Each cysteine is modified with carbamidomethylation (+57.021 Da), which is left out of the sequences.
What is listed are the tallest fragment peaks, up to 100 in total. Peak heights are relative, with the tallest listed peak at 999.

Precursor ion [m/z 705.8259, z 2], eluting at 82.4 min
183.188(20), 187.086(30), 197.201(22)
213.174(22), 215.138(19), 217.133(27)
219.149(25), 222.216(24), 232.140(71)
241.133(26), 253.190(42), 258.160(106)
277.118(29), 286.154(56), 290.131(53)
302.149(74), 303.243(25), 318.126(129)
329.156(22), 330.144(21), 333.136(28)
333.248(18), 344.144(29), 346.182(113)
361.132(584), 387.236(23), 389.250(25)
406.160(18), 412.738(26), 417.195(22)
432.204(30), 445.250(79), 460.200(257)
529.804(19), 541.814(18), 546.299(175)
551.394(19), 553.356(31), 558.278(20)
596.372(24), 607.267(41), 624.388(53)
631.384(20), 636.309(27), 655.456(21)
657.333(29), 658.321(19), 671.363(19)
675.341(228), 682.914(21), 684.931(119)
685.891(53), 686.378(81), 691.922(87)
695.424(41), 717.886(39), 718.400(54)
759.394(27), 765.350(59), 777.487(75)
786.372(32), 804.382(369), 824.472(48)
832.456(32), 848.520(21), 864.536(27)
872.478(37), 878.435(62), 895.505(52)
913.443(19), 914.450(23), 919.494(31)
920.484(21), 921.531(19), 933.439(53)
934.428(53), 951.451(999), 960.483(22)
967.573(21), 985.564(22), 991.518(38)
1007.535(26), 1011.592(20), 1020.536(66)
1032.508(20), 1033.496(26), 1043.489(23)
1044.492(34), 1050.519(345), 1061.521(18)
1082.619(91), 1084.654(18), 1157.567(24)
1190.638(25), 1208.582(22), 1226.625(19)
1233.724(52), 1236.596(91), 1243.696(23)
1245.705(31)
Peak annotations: 232.140 y2; 258.160 int(WV-CO); 277.118 int(FE); 286.154 int(WV); 329.156 y3-NH3; 333.136 a2; 346.182 y3; 361.132 b2; 406.160 int(FEE); 432.204 a3; 445.250 y4; 460.200 b3; 546.299 y5; 607.267 b4; 657.333 y6-H2O; 675.341 y6; 786.372 y7-H2O; 804.382 y7; 933.439 y8-H2O; 934.428 y8-NH3; 951.451 y8; 1032.508 y9-H2O; 1033.496 y9-NH3; 1050.519 y9; 1236.596 y10
Leading candidate: [+43.0058]-MWVFEETVNGR
Confidence: secure, 99%
Mass error: -1.8 ppm | Share of listed intensity explained: 59% | Protein match: Glycerol-3-phosphate dehydrogenase 1-like protein (GPD1L, Q8N335) | Position in protein: 40-50 | Neutral mass: 1409.637 Da

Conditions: Sample source (organism): Homo sapiens. Proteolysis: trypsin. Precursors were fragmented using HCD.